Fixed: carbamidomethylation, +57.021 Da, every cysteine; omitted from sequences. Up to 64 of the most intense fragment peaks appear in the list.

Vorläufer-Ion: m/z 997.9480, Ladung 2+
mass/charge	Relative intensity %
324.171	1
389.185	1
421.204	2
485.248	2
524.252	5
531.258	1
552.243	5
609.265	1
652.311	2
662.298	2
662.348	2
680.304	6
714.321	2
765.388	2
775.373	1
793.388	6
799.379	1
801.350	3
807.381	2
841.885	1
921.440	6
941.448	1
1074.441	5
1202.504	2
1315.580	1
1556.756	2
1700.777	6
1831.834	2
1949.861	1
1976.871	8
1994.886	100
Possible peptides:
  YMSGLGALQGDTSNDYFR: 99%
Modified residues: none | Chemical formula: C86H127N23O30S | Calculated monoisotopic mass: 1993.8840 Da | Share of listed intensity explained: 89% | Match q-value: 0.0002 | Taxon: Akkermansia muciniphila | Measured neutral mass: 1993.881 Da | Order not shown by the fragments: G4-L5, G10-T12, N14-D15, Y16-R18
Fragment ions: {"internal MSGL": 389.185, "y3": 485.248, "a5": 524.252, "b5": 552.243, "b6": 609.265, "a7": 652.311, "b7-18": 662.298, "b7": 680.304, "y5": 714.321, "a8": 765.388, "b8-18": 775.373, "b8": 793.388, "y6": 801.350, "y15^2": 807.381, "y16-18^2": 841.885, "b9": 921.440, "y9": 1074.441, "y10": 1202.504, "y11": 1315.580, "y16": 1700.777, "y17": 1831.834, "parent": 1994.886}

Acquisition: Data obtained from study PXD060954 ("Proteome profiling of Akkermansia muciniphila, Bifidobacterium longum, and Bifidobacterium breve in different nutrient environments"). Biological source: Akkermansia muciniphila ATCC BAA-835. Digestion of the proteins employed trypsin. Instrument = timsTOF Pro.